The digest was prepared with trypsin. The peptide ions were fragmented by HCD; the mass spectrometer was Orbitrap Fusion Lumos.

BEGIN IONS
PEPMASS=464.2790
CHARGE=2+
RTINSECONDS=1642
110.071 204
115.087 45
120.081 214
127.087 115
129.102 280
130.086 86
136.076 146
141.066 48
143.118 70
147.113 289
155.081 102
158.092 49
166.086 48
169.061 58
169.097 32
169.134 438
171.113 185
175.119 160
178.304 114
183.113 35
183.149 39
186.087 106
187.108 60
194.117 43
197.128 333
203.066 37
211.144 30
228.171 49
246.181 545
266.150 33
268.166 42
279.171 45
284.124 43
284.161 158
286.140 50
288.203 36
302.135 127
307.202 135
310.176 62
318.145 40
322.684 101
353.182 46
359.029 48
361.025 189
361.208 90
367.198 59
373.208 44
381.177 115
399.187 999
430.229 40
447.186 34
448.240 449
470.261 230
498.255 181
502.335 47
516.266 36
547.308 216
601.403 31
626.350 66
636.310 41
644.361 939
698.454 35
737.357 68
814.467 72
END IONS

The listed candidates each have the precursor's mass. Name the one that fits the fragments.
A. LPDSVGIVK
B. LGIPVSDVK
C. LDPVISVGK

(B)

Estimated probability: 99%
Identified fragments: y1 at 147.113 | y2 at 246.181 | y3 at 361.208 | y4 at 448.240 | y5 at 547.308 | y6 at 644.361 | y6++ at 322.684 | y8 at 814.467 | b2 at 171.113 | y1-H2O at 129.102 | y1-NH3 at 130.086 | y2-H2O at 228.171 | y4-H2O at 430.229 | y6-H2O at 626.350 | a2 at 143.118 | PVS-H2O internal at 266.150 | GIP internal at 268.166 | VSD-H2O internal at 284.124 | PVS internal at 284.161 | VSD internal at 302.135 | PVSD internal at 399.187 | PVSDV internal at 498.255